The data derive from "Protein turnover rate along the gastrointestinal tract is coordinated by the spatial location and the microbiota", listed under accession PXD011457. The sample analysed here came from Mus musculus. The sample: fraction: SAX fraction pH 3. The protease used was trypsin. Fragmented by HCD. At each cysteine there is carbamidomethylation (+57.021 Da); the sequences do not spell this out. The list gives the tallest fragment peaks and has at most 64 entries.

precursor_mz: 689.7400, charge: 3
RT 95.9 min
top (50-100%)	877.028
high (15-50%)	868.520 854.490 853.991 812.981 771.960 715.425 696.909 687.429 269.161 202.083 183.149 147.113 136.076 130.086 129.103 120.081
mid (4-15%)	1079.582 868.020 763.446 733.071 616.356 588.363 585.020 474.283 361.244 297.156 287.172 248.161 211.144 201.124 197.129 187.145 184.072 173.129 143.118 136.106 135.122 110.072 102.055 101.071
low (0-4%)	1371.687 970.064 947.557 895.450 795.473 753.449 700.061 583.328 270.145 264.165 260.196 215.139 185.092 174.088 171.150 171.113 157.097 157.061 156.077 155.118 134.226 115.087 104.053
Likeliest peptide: GGSLPLPFLRQVRAVDLTK 90%
Theoretical neutral mass: 2066.2000 Da
Precursor mass error: -0.9 ppm
Intensity explained: 47%
Bonds covered: 6 of 18
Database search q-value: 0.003
Protein match: Beta-1,4 N-acetylgalactosaminyltransferase 1 (B4galnt1, Q09200)
Species: Mus musculus
Neutral mass: 2066.198 Da
Order taken from the database: G1-S3, P5-L6, P7-D16
Peak assignments: 877.03 y15^2+; 202.08 b3; 147.11 y1; 129.10 y1-H2O; 854.49 b16^2+ iso1; 130.09 y1-NH3; 853.99 b16^2+; 771.96 y13^2+; 868.52 y15-NH3^2+; 120.08 imm F; 763.45 y13-NH3^2+; 184.07 b3-H2O; 868.02 y15-H2O^2+; 248.16 y2; 101.07 imm Q; 361.24 y3; 297.16 b4-H2O; 174.09 a3